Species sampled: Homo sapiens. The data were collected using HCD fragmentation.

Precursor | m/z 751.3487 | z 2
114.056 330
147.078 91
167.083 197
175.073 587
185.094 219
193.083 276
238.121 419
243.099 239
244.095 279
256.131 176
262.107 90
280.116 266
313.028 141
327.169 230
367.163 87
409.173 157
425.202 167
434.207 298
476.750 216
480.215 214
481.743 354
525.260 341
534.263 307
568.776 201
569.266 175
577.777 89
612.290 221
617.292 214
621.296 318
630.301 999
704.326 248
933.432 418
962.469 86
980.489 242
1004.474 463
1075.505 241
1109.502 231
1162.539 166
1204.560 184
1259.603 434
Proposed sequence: (ac)-AEPSAATQSHSISSS - 99%
Theoretical neutral mass: 1500.6692 Da | Error: +9.1 ppm | Explained intensity: 71% | Bonds covered: 11 of 14 | Protein: Reticulon-3 (RTN3, O95197) | Location: 2-16 | Organism: Homo sapiens
Annotated peaks: y13^2 = 630.30; y2-H2O = 175.07; y10 = 1004.47; y13 = 1259.60; internal PSA-H2O = 238.12; y9 = 933.43; b1 = 114.06; y13-H2O^2 = 621.30; y2 = 193.08; y3 = 280.12; y7 = 704.33; y11 = 1075.51; b2 = 243.10; b11 = 1109.50; internal PSAA = 327.17; internal PS = 185.09; b5-H2O = 480.22; y6 = 617.29; internal PS-H2O = 167.08; b12-H2O = 1204.56; internal PSA = 256.13; b6 = 569.27; y12 = 1162.54; b4-H2O = 409.17; y3-H2O = 262.11